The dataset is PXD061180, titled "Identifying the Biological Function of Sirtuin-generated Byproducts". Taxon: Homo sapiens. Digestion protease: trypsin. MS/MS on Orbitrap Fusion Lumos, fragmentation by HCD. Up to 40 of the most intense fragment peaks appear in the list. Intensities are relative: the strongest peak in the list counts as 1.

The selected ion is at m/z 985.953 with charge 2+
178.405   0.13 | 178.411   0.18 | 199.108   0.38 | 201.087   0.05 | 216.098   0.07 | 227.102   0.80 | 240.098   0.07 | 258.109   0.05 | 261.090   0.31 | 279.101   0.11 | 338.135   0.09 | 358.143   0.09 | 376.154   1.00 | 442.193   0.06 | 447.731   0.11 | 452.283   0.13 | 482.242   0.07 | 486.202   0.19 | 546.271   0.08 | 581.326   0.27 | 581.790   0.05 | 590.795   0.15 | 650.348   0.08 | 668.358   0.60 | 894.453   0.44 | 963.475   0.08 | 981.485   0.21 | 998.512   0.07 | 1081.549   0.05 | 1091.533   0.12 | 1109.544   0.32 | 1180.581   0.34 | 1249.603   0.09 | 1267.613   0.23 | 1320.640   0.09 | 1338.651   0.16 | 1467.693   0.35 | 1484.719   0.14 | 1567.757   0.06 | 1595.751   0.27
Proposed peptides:
1. (tmtpro)-FESPESQASAEQPEM | 99%
Chemical formula: C77[13C]7H128N18[15N]2O32S
Theoretical neutral mass: 1969.8900 Da
Backbone bonds with an ion: 12 of 14
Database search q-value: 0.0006
Source protein: Vacuolar protein sorting-associated protein 26A (VPS26A, O75436)
Protein positions: 313-327
Species: Homo sapiens
Measured neutral mass: 1969.891 Da
Stretches of unproven order: P4-E5, E14-M15
Marked peaks: internal-PE-CO (199.108), internal-AE (201.087), internal-SQ (216.098), internal-PE (227.102), internal-EQ-H2O (240.098), internal-EQ (258.109), y2-H2O (261.090), y2 (279.101), y3-H2O (358.143), y3 (376.154), internal-PESQ (442.193), b1 (452.283), y4-H2O (486.202), b2 (581.326), b3-H2O (650.348), b3 (668.358), b5 (894.453), b6-H2O (963.475), b6 (981.485), a7 (1081.549), b7-H2O (1091.533), b7 (1109.544), b8 (1180.581), b9-H2O (1249.603), b9 (1267.613), b10-H2O (1320.640), b10 (1338.651), b11 (1467.693), a12 (1567.757), b12 (1595.751)